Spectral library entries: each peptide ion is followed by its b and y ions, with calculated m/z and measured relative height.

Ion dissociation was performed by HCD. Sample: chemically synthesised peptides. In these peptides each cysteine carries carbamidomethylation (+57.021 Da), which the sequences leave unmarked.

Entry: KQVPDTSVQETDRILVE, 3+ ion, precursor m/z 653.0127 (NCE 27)
148.06/100[y1] 247.13/45[y2] 356.23/21[b3] 669.36/7[b6] 742.87/23[b13²⁺] 756.39/31[b7] 799.41/52[b14²⁺] 845.47/13[y7]
855.46/16[b8] 855.95/99[b15²⁺] 905.49/60[b16²⁺] 974.52/10[y8] 1102.57/15[y9]

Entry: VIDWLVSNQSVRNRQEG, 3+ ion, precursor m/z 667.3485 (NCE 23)
213.16/13[b2] 328.19/10[b3] 514.27/6[b4] 594.30/5[y10²⁺] 627.35/5[b5] 637.81/22[y11²⁺] 687.35/42[y12²⁺] 743.89/34[y13²⁺]
836.93/27[y14²⁺] 894.44/100[y15²⁺] 950.98/6[y16²⁺]

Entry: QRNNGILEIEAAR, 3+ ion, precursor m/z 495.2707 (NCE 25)
175.12/9[y1] 223.62/2[y4²⁺] 246.16/8[y2] 257.13/1[b4²⁺] 280.16/12[y5²⁺] 285.64/43[b5²⁺] 317.19/25[y3] 342.18/19[b6²⁺]
344.68/2[y6²⁺] 398.72/12[b7²⁺] 401.23/21[y7²⁺] 446.24/61[y4] 463.25/16[b8²⁺] 513.25/3[b4] 559.32/88[y5] 570.27/81[b5]
584.31/2[b10²⁺] 683.36/100[b6] 688.36/88[y6] 796.44/20[b7] 801.45/96[y7] 914.53/2[y8] 925.48/20[b8]

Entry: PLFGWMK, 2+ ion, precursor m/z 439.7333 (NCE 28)
147.11/12[y1] 211.14/30[b2] 278.15/13[y2] 334.66/1[y5²⁺] 358.21/3[b3] 415.23/2[b4] 464.23/4[y3] 521.25/18[y4]
601.31/5[b5] 668.32/100[y5] 732.35/2[b6] 781.41/51[y6]

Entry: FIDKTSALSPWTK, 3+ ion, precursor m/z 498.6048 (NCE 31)
147.11/12[y1] 248.16/29[y2] 261.16/17[b2] 266.15/35[y4²⁺] 303.17/1[b5²⁺] 309.67/12[y5²⁺] 346.68/1[b6²⁺] 366.21/1[y6²⁺]
376.19/4[b3] 382.20/3[b7²⁺] 434.24/24[y3] 438.74/1[b8²⁺] 445.24/1[y8²⁺] 482.26/2[b9²⁺] 504.28/4[b4] 530.79/1[b10²⁺]
531.29/100[y4] 559.81/12[y10²⁺] 605.33/4[b5] 617.33/35[y11²⁺] 618.32/81[y5] 623.83/1[b11²⁺] 673.87/14[y12²⁺] 692.36/5[b6]
731.41/24[y6] 763.40/35[b7] 802.45/10[y7] 876.48/7[b8] 889.48/18[y8] 963.51/1[b9] 990.53/23[y9] 1118.62/1[y10]
1233.65/1[y11]

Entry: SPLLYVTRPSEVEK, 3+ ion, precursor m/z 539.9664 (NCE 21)
147.11/2[y1] 185.09/19[b2] 276.16/1[y2] 298.18/22[b3] 344.68/1[y6²⁺] 375.22/1[y3] 411.26/17[b4] 422.73/1[y7²⁺]
465.77/16[b8²⁺] 473.25/6[y8²⁺] 522.79/20[y9²⁺] 574.32/4[b5] 604.32/100[y10²⁺] 622.34/1[b11²⁺] 660.86/68[y11²⁺] 671.87/1[b12²⁺]
673.39/2[b6] 688.35/10[y6] 717.40/75[y12²⁺] 736.39/2[b13²⁺] 765.93/5[y13²⁺] 774.44/1[b7] 930.54/1[b8]

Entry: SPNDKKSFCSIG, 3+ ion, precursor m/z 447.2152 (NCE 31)
185.09/82[b2] 189.12/23[y2] 414.16/67[b4] 452.73/38[b8²⁺] 532.75/100[b9²⁺] 542.26/20[b5] 576.26/58[b10²⁺] 670.35/24[b6]
904.45/17[b8]

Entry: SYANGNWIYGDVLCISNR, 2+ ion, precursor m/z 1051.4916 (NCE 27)
175.12/7[y1] 251.10/10[b2] 289.16/3[y2] 322.14/3[b3] 376.19/23[y3] 436.18/2[b4] 489.28/10[y4] 493.20/5[b5]
607.25/3[b6] 649.31/23[y5] 762.39/22[y6] 793.33/10[b7] 861.46/11[y7] 906.41/4[b8] 976.49/9[y8] 1033.51/66[y9]
1196.57/100[y10] 1309.66/52[y11] 1340.59/2[b12] 1453.67/3[b13] 1495.74/24[y12] 1609.78/7[y13] 1666.80/9[y14]

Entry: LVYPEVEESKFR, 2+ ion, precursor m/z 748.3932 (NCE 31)
175.12/4[y1] 213.16/39[b2] 322.19/2[y2] 376.22/4[b3] 447.74/4[y7²⁺] 450.28/2[y3] 512.26/6[y8²⁺] 537.31/9[y4]
560.79/100[y9²⁺] 642.32/57[y10²⁺] 666.36/9[y5] 691.85/2[y11²⁺] 795.40/20[y6] 894.47/24[y7] 1023.51/17[y8] 1120.56/89[y9]
1283.63/19[y10]

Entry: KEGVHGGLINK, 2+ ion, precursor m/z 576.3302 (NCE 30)
147.11/100[y1] 258.14/18[b2] 261.16/61[y2] 447.76/18[y9²⁺] 503.28/52[b10²⁺] 512.28/42[y10²⁺] 551.29/35[b5] 601.37/30[y6]
738.43/47[y7] 778.42/32[b8] 891.50/73[b9] 894.52/43[y9] 1005.55/28[b10] 1023.56/38[y10]

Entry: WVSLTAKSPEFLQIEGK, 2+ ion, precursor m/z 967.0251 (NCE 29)
147.11/18[y1] 204.13/43[y2] 286.15/48[b2] 333.18/48[y3] 373.19/28[b3] 446.26/47[y4] 574.32/29[y5] 587.32/8[b5]
658.36/18[b6] 687.40/20[y6] 724.39/6[y13²⁺] 744.40/21[b13²⁺] 780.94/15[y14²⁺] 786.45/10[b7] 824.45/69[y15²⁺] 834.47/13[y7]
865.46/8[b15²⁺] 873.48/37[b8] 1060.57/73[y9] 1147.60/100[y10] 1246.65/12[b11] 1275.69/62[y11] 1346.73/61[y12] 1359.73/15[b12]
1447.78/38[y13] 1487.79/16[b13] 1560.86/7[y14] 1600.87/9[b14] 1647.90/24[y15] 1729.92/8[b15]

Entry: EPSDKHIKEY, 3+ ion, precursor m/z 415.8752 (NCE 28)
182.08/60[y1] 276.66/3[y4²⁺] 311.12/6[y2] 345.18/28[y5²⁺] 404.20/71[b7²⁺] 409.23/51[y6²⁺] 439.22/37[y3] 466.75/20[y7²⁺]
510.26/90[y8²⁺] 532.77/100[b9²⁺] 552.30/32[y4] 558.79/11[y9²⁺] 689.36/21[y5]

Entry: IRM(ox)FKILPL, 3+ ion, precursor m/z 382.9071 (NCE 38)
132.10/25[y1] 209.12/4[b3²⁺] 229.15/60[y2] 270.19/26[b2] 346.70/24[b5²⁺] 403.24/56[b6²⁺] 417.23/18[b3] 459.78/7[b7²⁺]
517.32/100[y8²⁺] 564.30/52[b4] 692.39/80[b5] 805.48/28[b6]